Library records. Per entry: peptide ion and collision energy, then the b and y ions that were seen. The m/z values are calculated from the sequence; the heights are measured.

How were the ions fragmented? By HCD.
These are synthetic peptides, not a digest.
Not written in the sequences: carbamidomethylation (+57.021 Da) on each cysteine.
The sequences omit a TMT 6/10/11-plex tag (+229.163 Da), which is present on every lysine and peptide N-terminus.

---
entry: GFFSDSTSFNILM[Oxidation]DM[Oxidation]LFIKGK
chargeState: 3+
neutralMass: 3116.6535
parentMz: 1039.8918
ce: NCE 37
m_z: [287.192, 376.276, 433.297, 434.260, 452.323, 525.857, 581.328, 582.399, 655.917, 668.361, 783.387, 790.555, 870.419, 903.639, 971.467, 1050.708, 1058.499, 1163.792, 1205.568, 1319.611, 1432.695]
intensity: [19, 61, 63, 25, 19, 25, 32, 25, 20, 25, 100, 69, 28, 41, 34, 39, 34, 15, 23, 56, 14]
assignment: ["b1", "y1", "y2", "b2", "y4++", "y5++", "b3", "y6++", "y7++", "b4", "b5", "y3", "b6", "y4", "b7", "y5", "b8", "y6", "b9", "b10", "b11"]

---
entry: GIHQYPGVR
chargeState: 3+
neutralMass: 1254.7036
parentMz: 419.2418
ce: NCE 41
m_z: [175.119, 214.634, 269.171, 274.187, 287.192, 296.166, 331.209, 333.200, 400.276, 428.262, 537.335, 591.325, 665.393, 719.383]
intensity: [55, 9, 14, 4, 63, 3, 17, 10, 100, 60, 41, 11, 5, 6]
assignment: ["y1", "y4++", "b3++", "y2", "b1", "y5++", "y3", "b4++", "b2", "y4", "b3", "y5", "b4", "y6"]

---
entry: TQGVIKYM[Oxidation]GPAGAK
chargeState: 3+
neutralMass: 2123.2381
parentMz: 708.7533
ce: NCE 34
m_z: [331.218, 376.276, 447.313, 459.276, 504.334, 516.298, 543.358, 575.371, 615.366, 624.889, 672.424, 698.407, 698.905, 726.918, 728.450, 729.446, 755.447, 833.492, 876.481, 897.521]
intensity: [36, 45, 18, 27, 36, 18, 82, 9, 36, 82, 64, 64, 55, 27, 36, 100, 18, 9, 9, 9]
assignment: ["b1", "y1", "y2", "b2", "y3", "b3", "b6++", "y4", "b4", "b7++", "y5", "b8++", "y9++", "b9++", "b5", "y6", "y10++", "y12++", "y7", "y13++"]

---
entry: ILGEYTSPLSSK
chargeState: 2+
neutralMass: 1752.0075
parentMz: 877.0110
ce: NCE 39
m_z: [343.254, 376.276, 456.338, 463.308, 513.360, 550.340, 642.402, 663.424, 760.477, 805.466, 847.509, 906.513, 948.556, 993.545, 1111.620, 1203.682, 1240.662, 1290.714, 1297.684, 1377.746, 1410.768]
intensity: [100, 41, 46, 29, 23, 41, 57, 6, 77, 26, 35, 24, 23, 24, 18, 5, 5, 3, 20, 4, 21]
assignment: ["b1", "y1", "b2", "y2", "b3", "y3", "b4", "y4", "y5", "b5", "y6", "b6", "y7", "b7", "y8", "b9", "y9", "b10", "y10", "b11", "y11"]

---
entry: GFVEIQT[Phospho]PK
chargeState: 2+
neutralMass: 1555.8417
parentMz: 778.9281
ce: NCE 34
m_z: [287.192, 376.276, 434.260, 473.328, 533.328, 662.371, 775.455, 895.485, 903.514]
intensity: [7, 12, 13, 100, 13, 30, 15, 1, 10]
assignment: ["b1", "y1", "b2", "y2", "b3", "b4", "b5", "y5", "b6"]

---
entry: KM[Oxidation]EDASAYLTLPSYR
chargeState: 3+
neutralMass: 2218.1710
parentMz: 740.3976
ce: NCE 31
m_z: [175.119, 294.218, 432.257, 489.770, 522.267, 525.289, 568.805, 604.323, 635.351, 685.855, 736.399, 742.397, 792.921, 849.483, 1012.546, 1023.037, 1083.583, 1170.615, 1241.652, 1356.679]
intensity: [30, 5, 5, 100, 62, 19, 35, 51, 35, 76, 92, 62, 38, 70, 49, 5, 27, 19, 65, 11]
assignment: ["y1", "b1++", "b3++", "b4++", "y4", "b5++", "b6++", "b7++", "y5", "b8++", "y6", "b9++", "b10++", "y7", "y8", "b14++", "y9", "y10", "y11", "y12"]

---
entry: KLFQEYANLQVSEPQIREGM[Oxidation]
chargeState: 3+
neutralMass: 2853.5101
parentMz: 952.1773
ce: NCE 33
m_z: [166.053, 223.075, 294.218, 350.760, 423.711, 424.294, 488.323, 508.218, 552.845, 587.428, 621.302, 634.376, 669.895, 700.512, 726.916, 749.361, 783.458, 846.414, 847.488, 897.022, 940.538, 975.456, 975.639, 1005.059, 1062.488, 1104.682, 1161.557, 1267.745, 1289.615, 1338.782, 1402.699, 1452.825]
intensity: [3, 1, 2, 5, 7, 9, 14, 6, 57, 7, 3, 50, 57, 3, 100, 1, 46, 26, 30, 9, 4, 4, 2, 3, 18, 5, 9, 3, 5, 4, 1, 4]
assignment: ["y1", "y2", "b1++", "b2++", "y7++", "b3++", "b4++", "y4", "b5++", "b1", "y5", "b6++", "b7++", "b2", "b8++", "y6", "b9++", "y7", "b10++", "b11++", "b12++", "y8", "b4", "b13++", "y9", "b5", "y10", "b6", "y11", "b7", "y12", "b8"]

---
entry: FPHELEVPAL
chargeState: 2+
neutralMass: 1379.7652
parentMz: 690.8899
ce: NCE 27
m_z: [203.139, 300.192, 377.239, 399.260, 427.242, 491.763, 541.298, 589.824, 611.350, 625.343, 740.393, 853.477, 982.520, 1081.588]
intensity: [2, 100, 2, 7, 10, 91, 63, 9, 3, 11, 3, 2, 10, 41]
assignment: ["y2", "y3", "b1", "y4", "b5++", "b6++", "b7++", "b8++", "b3", "b9++", "b4", "b5", "b6", "b7"]

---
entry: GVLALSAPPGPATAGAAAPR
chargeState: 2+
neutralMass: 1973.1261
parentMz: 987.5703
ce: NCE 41
m_z: [175.119, 272.172, 287.192, 343.209, 386.260, 414.246, 441.743, 485.283, 499.344, 518.780, 542.305, 567.307, 570.381, 613.342, 683.465, 714.389, 770.497, 785.426, 841.534, 882.479, 939.501, 1036.553, 1133.606, 1204.643, 1291.675, 1404.759, 1475.797, 1588.881]
intensity: [9, 16, 54, 7, 90, 6, 2, 4, 93, 2, 8, 7, 100, 10, 43, 7, 38, 3, 13, 8, 12, 19, 45, 9, 15, 7, 6, 3]
assignment: ["y1", "y2", "b1", "y3", "b2", "y4", "y10++", "y5", "b3", "y12++", "y6", "y13++", "b4", "y7", "b5", "y8", "b6", "y9", "b7", "y10", "y11", "y12", "y13", "y14", "y15", "y16", "y17", "y18"]

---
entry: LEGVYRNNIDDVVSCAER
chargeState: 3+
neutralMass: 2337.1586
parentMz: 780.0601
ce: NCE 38
m_z: [175.119, 304.162, 343.254, 375.199, 472.297, 474.279, 529.318, 531.301, 535.229, 588.322, 622.261, 628.387, 644.864, 702.378, 721.330, 759.891, 791.450, 809.425, 820.398, 855.897, 858.960, 902.476, 933.942, 935.425, 982.491, 998.463, 1018.009, 1050.452, 1082.531, 1163.536, 1277.579, 1391.622]
intensity: [65, 4, 21, 6, 17, 13, 14, 4, 7, 13, 20, 34, 6, 52, 19, 100, 14, 27, 48, 2, 11, 6, 14, 34, 3, 8, 1, 20, 10, 5, 3, 4]
assignment: ["y1", "y2", "b1", "y3", "b2", "b6++", "b3", "b7++", "y4", "b8++", "y5", "b4", "b9++", "b10++", "y6", "b11++", "b5", "b12++", "y7", "y14++", "b13++", "b14++", "y16++", "y8", "b15++", "y17++", "b16++", "y9", "b17++", "y10", "y11", "y12"]

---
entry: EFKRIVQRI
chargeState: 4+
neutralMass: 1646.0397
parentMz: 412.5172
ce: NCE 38
m_z: [132.102, 288.203, 340.552, 359.213, 378.246, 411.269, 416.262, 430.285, 432.273, 453.955, 515.330, 628.414]
intensity: [8, 8, 42, 92, 8, 25, 50, 17, 92, 75, 100, 33]
assignment: ["y1", "y2", "b4+++", "b1", "b5+++", "b6+++", "y3", "y8+++", "b3++", "b7+++", "y4", "y5"]

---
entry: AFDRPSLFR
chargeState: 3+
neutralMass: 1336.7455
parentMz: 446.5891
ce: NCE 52
m_z: [175.119, 301.207, 322.187, 360.206, 388.232, 408.732, 435.271, 448.276, 452.248, 522.303, 563.303, 619.356]
intensity: [100, 87, 17, 11, 3, 6, 13, 28, 2, 32, 41, 32]
assignment: ["y1", "b1", "y2", "b4++", "y6++", "b5++", "y3", "b2", "b6++", "y4", "b3", "y5"]